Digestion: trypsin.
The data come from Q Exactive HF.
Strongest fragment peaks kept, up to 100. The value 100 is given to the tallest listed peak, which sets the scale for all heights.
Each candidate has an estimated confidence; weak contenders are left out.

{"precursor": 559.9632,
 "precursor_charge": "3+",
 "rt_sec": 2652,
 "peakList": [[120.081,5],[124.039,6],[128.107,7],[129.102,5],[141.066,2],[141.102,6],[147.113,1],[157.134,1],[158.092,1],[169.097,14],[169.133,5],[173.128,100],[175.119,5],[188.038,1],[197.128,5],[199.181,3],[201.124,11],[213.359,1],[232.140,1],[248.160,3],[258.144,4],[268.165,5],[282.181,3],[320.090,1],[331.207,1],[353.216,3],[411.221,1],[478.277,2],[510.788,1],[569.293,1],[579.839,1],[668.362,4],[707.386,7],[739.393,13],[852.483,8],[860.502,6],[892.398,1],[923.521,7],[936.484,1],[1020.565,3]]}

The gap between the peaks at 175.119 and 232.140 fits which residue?
The observed gap, 57.021, agrees with the residue mass of glycine (G), 57.021.

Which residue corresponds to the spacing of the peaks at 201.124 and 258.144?
The difference is 57.020, which corresponds to glycine (G), residue mass 57.021.

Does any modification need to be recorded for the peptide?
Yes: oxidation on M4.

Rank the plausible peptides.
1) SIGM(+15.99)DAARPSVVFVGR (0.99)

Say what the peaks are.
120.08 = imm F | 158.09 = y1-NH3 | 173.13 = a2 | 175.12 = y1 | 201.12 = b2 | 232.14 = y2 | 258.14 = b3 | 320.09 = internal GM(+15.99)D | 331.21 = y3 | 478.28 = y4 | 579.84 = y11 2+ | 707.39 = y14-CH4SO 2+ | 739.39 = y14 2+ | 860.50 = y8

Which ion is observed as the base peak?
m/z 173.128, ion a2, the first 2 residues (SI), charge 1+, minus CO.

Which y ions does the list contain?
y1, y2, y3, y4, y8, y11 and y14.

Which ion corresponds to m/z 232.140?
m/z 232.140 is labelled y2, which refers to the last 2 residues (GR), charge 1+.